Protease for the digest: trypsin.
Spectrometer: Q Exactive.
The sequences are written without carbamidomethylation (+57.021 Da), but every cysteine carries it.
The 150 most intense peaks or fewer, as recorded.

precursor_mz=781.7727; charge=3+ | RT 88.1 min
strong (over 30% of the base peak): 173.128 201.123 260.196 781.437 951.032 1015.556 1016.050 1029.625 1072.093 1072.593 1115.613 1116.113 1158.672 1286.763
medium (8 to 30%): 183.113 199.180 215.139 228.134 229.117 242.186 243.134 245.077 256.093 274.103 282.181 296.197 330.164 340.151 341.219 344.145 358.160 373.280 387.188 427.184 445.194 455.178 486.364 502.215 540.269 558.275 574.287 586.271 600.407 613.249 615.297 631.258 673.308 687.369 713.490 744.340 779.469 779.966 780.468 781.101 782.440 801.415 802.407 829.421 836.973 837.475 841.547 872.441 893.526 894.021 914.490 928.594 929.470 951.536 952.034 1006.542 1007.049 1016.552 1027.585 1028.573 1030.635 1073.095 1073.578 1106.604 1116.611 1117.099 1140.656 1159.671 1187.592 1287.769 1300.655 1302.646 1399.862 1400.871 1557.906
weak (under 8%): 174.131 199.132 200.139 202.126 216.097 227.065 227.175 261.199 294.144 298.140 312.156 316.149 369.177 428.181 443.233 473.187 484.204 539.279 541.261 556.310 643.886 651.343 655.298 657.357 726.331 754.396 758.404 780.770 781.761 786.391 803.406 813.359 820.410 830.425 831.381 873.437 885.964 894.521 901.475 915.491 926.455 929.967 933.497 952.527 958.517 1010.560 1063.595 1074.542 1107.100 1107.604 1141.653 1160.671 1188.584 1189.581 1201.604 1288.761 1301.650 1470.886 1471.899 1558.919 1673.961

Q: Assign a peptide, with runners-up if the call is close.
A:
- ISLEDLDSALKETSQLNLILK - near certain

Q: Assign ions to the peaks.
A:
260.196 → y2 +LK
373.280 → y3 +I
486.364 → y4 +L
600.407 → y5 +N
713.490 → y6 +L
841.547 → y7 +Q
1029.625 → y9 +TS
1158.672 → y10 +E
1286.763 → y11 +K
643.886 → y11^2+
1399.862 → y12 +L
1470.886 → y13 +A
1557.906 → y14 +S
779.469 → y14^2+
836.973 → y15^2+ +D
893.526 → y16^2+ +L
951.032 → y17^2+ +D
1015.556 → y18^2+ +E
1072.093 → y19^2+ +L
1115.613 → y20^2+ +S
201.123 → b2 +IS
558.275 → b5 +LED
786.391 → b7 +LD
872.441 → b16^2+
929.470 → b17^2+ +N
242.186 → y2-H2O
1140.656 → y10-H2O
1006.542 → y18-H2O^2+
1063.595 → y19-NH3^2+
1106.604 → y20-H2O^2+
183.113 → b2-H2O
296.197 → b3-H2O
540.269 → b5-H2O
926.455 → b9-H2O
173.128 → a2
199.180 → internal LI-CO
200.139 → internal LN-CO
215.139 → internal LE-CO
216.097 → internal SQ
227.065 → internal ED-H2O
227.175 → internal LI
228.134 → internal LN
229.117 → internal DL
243.134 → internal LE
245.077 → internal ED
256.093 → internal DSA-H2O
274.103 → internal DSA
298.140 → internal LDS-H2O
312.156 → internal SLE-H2O
316.149 → internal LDS
330.164 → internal SLE
340.151 → internal LED-H2O
341.219 → internal LNL
344.145 → internal DLD
358.160 → internal LED
387.188 → internal LDSA
445.194 → internal SLED
473.187 → internal EDLD
174.131 → a2 isotope
202.126 → b2 isotope
261.199 → y2 isotope
779.966 → y14^2+ isotope
780.468 → y14^2+ 2nd isotope
837.475 → y15^2+ isotope
894.021 → y16^2+ isotope
894.521 → y16^2+ 2nd isotope
929.967 → b17^2+ isotope
951.536 → y17^2+ isotope
952.034 → y17^2+ 2nd isotope
952.527 → y17^2+ 3rd isotope
1007.049 → y18-H2O^2+ isotope
1016.050 → y18^2+ isotope
1016.552 → y18^2+ 2nd isotope
1030.635 → y9 isotope
1072.593 → y19^2+ isotope
1073.095 → y19^2+ 2nd isotope
1107.100 → y20-H2O^2+ isotope
1107.604 → y20-H2O^2+ 2nd isotope
1116.113 → y20^2+ isotope
1116.611 → y20^2+ 2nd isotope
1141.653 → y10-H2O isotope
1159.671 → y10 isotope
1160.671 → y10 2nd isotope
1287.769 → y11 isotope
1288.761 → y11 2nd isotope
1400.871 → y12 isotope
1471.899 → y13 isotope
1558.919 → y14 isotope

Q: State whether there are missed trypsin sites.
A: The missed-cleavage count is 1, with no cut after K11.

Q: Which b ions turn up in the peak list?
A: b2, b5, b7, b16 and b17.

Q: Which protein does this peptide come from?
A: Translation initiation factor IF-2 (infB, I7FJV9), residues 719 to 739.